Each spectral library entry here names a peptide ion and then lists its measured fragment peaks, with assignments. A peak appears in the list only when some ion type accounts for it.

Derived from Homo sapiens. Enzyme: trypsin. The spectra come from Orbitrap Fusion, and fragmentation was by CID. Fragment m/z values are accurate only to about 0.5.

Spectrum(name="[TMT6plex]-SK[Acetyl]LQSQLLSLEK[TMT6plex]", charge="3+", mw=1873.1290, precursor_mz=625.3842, mz_values=[376.31, 472.31, 487.19, 505.42, 528.88, 573.81, 585.56, 600.37, 618.33, 676.46, 685.49, 705.44, 706.58, 749.92, 818.62], intensity_values=[47, 9, 8, 78, 81, 10, 75, 9, 11, 100, 17, 20, 5, 41, 9], assignment=["y1", "b6^2+", "b2 or y2-H2O", "y2", "b7^2+", "y8^2+", "b8^2+", "b3", "y3", "b10-H2O^2+", "b10^2+ or y10-H2O^2+", "y4", "y4 isotope", "b11^2+", "y5"])
Est. probability: 0.99